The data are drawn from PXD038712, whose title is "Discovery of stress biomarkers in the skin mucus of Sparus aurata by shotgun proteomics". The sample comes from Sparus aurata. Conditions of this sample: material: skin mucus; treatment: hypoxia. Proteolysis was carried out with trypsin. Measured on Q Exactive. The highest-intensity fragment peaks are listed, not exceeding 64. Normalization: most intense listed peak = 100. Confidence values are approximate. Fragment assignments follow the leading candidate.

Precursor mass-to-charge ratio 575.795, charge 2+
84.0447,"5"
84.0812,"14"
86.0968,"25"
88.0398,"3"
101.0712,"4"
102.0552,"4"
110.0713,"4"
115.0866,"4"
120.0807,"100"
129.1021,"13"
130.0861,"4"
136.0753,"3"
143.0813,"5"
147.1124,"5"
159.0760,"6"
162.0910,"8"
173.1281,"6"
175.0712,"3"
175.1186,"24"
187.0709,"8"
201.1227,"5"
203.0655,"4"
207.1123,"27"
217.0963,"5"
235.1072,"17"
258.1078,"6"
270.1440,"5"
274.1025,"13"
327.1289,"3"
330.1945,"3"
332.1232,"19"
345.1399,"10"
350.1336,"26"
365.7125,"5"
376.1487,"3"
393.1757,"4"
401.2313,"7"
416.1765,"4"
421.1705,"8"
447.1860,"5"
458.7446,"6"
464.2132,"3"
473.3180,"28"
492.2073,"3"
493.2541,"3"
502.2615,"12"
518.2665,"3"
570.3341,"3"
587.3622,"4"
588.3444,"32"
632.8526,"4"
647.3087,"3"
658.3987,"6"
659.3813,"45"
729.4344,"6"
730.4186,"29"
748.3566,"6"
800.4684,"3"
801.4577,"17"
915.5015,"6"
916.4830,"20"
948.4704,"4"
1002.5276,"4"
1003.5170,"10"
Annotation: 175.12 = y1 +R; 473.32 = y4 +GIK; 588.34 = y5 +N[+0.9840]; 659.38 = y6 +A; 330.19 = y6 2+; 730.42 = y7 +A; 365.71 = y7 2+; 801.46 = y8 +A; 401.23 = y8 2+; 916.48 = y9 +D; 458.74 = y9 2+; 1003.52 = y10 +S; 502.26 = y10 2+; 235.11 = b2 +FS; 350.13 = b3 +D; 421.17 = b4 +A; 492.21 = b5 +A; 493.25 = y10-H2O 2+; 217.10 = b2-H2O; 332.12 = b3-H2O; 207.11 = a2; 393.18 = a4; 464.21 = a5; 115.09 = AA-CO internal; 143.08 = AA internal; 159.08 = DA-CO internal; 175.07 = SD-CO internal; 187.07 = DA internal; 203.07 = SD internal; 258.11 = DAA internal; 274.10 = SDA internal; 345.14 = SDAA internal; 84.08 = imm. K-NH3; 86.10 = imm. L/I; 88.04 = imm. D; 120.08 = imm. F
Top candidate: FSDAAAN[+0.9840]GIKR
Estimated probability: 95%
Monoisotopic mass: 1149.5778 Da; Bonds covered: 8 of 10; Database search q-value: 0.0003; From protein: Zgc:152830 (zgc:152830, A0A671U9K6); Location: 88-98; Species: Sparus aurata; Neutral mass: 1149.575 Da